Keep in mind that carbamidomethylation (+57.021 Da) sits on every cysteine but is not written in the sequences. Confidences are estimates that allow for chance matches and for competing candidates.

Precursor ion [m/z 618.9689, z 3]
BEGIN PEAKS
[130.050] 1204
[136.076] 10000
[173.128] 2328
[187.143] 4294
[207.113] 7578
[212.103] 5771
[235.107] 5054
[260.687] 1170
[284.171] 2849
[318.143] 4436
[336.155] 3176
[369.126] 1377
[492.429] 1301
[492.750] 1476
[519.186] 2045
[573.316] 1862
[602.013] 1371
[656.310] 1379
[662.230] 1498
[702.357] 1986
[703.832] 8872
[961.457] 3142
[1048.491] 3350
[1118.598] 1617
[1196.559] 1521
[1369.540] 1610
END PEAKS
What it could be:
1. YATIPNFSCVEFAAHK | 99%
PTMs: only the fixed ones
Molecular formula: C85H123N21O24S
Calculated monoisotopic mass: 1853.8771 Da
Error: +4.2 ppm
Explained intensity: 71%
Bond coverage: 8 of 15
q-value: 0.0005
Protein: Carboxypeptidase A6 (Cpa6, Q5U901)
Explained peaks:
136.076: immonium Y
207.113: a2
212.103: int PN
235.107: b2
284.171: y2
318.143: b3-H2O
336.155: b3
573.316: y5
702.357: y6
703.832: y12^2
961.457: y8
1048.491: y9

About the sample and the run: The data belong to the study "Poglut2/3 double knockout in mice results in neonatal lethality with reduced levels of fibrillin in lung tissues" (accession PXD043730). In terms of species, the sample is from Mus musculus. Cleaved with trypsin. Fragmentation was carried out by HCD, with Q Exactive as the instrument.